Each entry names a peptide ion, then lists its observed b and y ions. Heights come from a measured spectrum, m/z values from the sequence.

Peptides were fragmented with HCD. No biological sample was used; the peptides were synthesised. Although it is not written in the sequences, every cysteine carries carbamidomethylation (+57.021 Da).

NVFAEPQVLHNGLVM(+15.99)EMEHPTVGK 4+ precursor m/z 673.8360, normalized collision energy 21
(147.113 25) y1+
(204.134 12) y2+
(214.119 327) b2+
(361.187 94) b3+
(432.224 24) b4+
(501.303 24) y5+
(561.267 24) b5+
(568.298 25) b10++
(587.765 8) y10++
(636.322 21) y17+++
(711.359 245) y19+++
(754.373 103) y20+++
(759.907 12) b14++
(778.052 293) y21+++
(779.374 32) y14++
(827.075 1000) y22+++
(830.403 18) b22+++
(833.424 18) b15++
(860.098 14) y23+++
(897.946 66) b16++
(898.445 28) y8+
(904.445 40) y16++
(953.979 17) y17++
(1066.535 52) y19++
(1135.589 16) b10+

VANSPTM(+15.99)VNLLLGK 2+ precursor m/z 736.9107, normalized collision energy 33
(147.113 163) y1+
(171.113 573) b2+
(204.134 776) y2+
(285.156 359) b3+
(317.218 510) y3+
(372.188 222) b4+
(430.302 243) y4+
(452.270 13) y8++
(502.794 50) y9++
(543.386 127) y5+
(551.320 1000) y10++
(570.288 17) b6+
(594.836 239) y11++
(651.858 15) y12++
(657.429 276) y6+
(687.376 19) y13++
(717.324 13) b7+
(756.498 236) y7+
(816.392 16) b8+
(903.533 174) y8+
(930.435 16) b9+
(1004.581 181) y9+
(1043.519 47) b10+
(1101.634 785) y10+
(1156.603 18) b11+
(1188.666 212) y11+
(1302.709 66) y12+
(1373.746 18) y13+

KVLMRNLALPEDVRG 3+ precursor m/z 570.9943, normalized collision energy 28
(228.171 42) b2+
(232.140 7) y2+
(331.209 568) y3+
(336.669 670) y6++
(341.255 19) b3+
(371.723 15) b6++
(393.211 70) y7++
(428.265 57) b7++
(446.236 63) y4+
(463.784 300) b8++
(520.326 425) b9++
(568.852 22) b10++
(575.278 81) y5+
(620.344 26) y11++
(633.374 11) b11++
(672.331 1000) y6+
(685.864 123) y12++
(690.887 141) b12++
(742.406 790) y13++
(785.415 134) y7+
(791.940 517) y14++
(855.523 18) b7+
(856.452 54) y8+
(926.560 121) b8+
(969.536 7) y9+
(1039.645 173) b9+
(1083.579 7) y10+

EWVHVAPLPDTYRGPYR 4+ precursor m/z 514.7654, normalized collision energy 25
(175.119 3) y1+
(326.166 6) b5++
(361.685 12) b6++
(375.521 235) y9+++
(406.214 12) y6++
(410.211 23) b7++
(445.567 62) y11+++
(456.738 59) y7++
(515.279 195) b9++
(552.257 5) b4+
(562.778 1000) y9++
(580.978 37) y15+++
(619.320 31) y10++
(643.004 15) y16+++
(651.325 7) b5+
(667.846 278) y11++
(703.365 24) y12++
(722.362 40) b6+
(752.899 15) y13++
(932.499 6) b8+